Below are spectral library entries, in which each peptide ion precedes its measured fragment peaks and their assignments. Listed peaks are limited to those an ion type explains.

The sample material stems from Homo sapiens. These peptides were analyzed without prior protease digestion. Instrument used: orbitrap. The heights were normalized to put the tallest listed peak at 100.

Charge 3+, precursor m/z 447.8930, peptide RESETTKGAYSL
132.102 | 54 "y1"
136.076 | 100 "imm. Y"
201.124 | 16 "y2-18"
219.135 | 15 "y2"
286.152 | 5 "b2"
474.233 | 5 "a4"
502.226 | 14 "b4"
585.267 | 6 "b5-18"
603.275 | 12 "b5"
676.329 | 19 "a6"
686.312 | 16 "b6-18"
704.325 | 31 "b6"
832.418 | 8 "b7"
871.429 | 27 "b8-18"
889.443 | 15 "b8"
932.484 | 21 "a9"
960.477 | 11 "b9"
Chance of being right: 99%

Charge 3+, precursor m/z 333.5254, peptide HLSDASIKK
129.103 | 100 "y1-18"
130.087 | 16 "y1-17"
147.113 | 16 "y1"
223.156 | 11 "a2"
251.151 | 17 "b2"
257.198 | 4 "y2-18"
275.209 | 10 "y2"
338.184 | 4 "b3"
388.293 | 2 "y3"
435.200 | 3 "b4-18"
453.211 | 19 "b4"
475.324 | 7 "y4"
524.247 | 2 "b5"
593.271 | 2 "b6-18"
Chance of being right: 99%

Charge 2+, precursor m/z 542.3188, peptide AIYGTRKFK
120.081 | 1 "imm. F"
129.103 | 11 "y1-18"
130.087 | 4 "y1-17"
136.076 | 23 "imm. Y"
147.113 | 4 "y1"
157.134 | 48 "a2"
185.129 | 8 "b2"
294.182 | 3 "y2"
422.278 | 1 "y3"
441.749 | 1 "y7-17^2+"
443.275 | 1 "internal GTRK"
478.241 | 3 "internal YGTR"
578.379 | 1 "y4"
718.439 | 5 "y6-18"
719.425 | 5 "y6-17"
736.449 | 35 "y6"
790.459 | 4 "b7"
881.502 | 12 "y7-18"
882.488 | 13 "y7-17"
899.512 | 100 "y7"
909.533 | 5 "a8"
937.527 | 2 "b8"
1012.600 | 6 "y8"
Chance of being right: 99%

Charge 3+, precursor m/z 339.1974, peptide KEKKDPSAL
132.103 | 100 "y1"
203.140 | 11 "y2"
240.136 | 22 "b2-18"
241.119 | 7 "b2-17"
258.146 | 10 "b2"
307.166 | 12 "y6-17^2+"
442.747 | 8 "b8^2+"
611.354 | 8 "b5-18"
612.341 | 17 "b5-17"
629.364 | 19 "b5"
795.440 | 9 "b7-18"
796.424 | 19 "b7-17"
813.449 | 17 "b7"
867.463 | 24 "b8-17"
Chance of being right: 99%